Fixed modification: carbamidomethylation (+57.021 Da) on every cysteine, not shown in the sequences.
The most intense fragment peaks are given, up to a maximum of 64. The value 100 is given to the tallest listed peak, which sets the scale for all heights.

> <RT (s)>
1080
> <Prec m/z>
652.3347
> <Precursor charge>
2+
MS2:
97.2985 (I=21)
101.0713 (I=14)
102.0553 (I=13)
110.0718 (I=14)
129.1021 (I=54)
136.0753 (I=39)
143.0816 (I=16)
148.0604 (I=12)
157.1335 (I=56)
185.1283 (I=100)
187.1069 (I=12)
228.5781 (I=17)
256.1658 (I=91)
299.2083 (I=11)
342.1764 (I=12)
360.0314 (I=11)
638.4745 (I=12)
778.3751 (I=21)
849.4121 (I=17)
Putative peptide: LAAAQAAM[Oxidation]ANKVE
Confidence in the match: 90%
PTMs: oxidation on M8
Intensity explained: 65%
Bond coverage: 5 of 12
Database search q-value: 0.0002
Protein's organism: Caulobacter vibrioides
Measured neutral mass: 1302.655 Da
Order taken from the database: L1-A2, A4-Q5, A7-V12
Explained peaks: 185.1283: b2, 256.1658: b3, 157.1335: a2, 778.3751: y7, 849.4121: y8, 143.0816: AA internal, 101.0713: imm Q, 102.0553: imm E, 342.1764: AAAQ internal, 148.0604: y1

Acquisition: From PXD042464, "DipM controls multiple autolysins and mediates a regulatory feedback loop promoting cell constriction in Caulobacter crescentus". organism=Caulobacter vibrioides. Sample conditions: strain: NA1000 derivative; material: cells; extract: anti-FLAG co-immunoprecipitation after formaldehyde crosslinking. Proteolysis was carried out with trypsin. Fragmentation: HCD; instrument: Q Exactive Plus.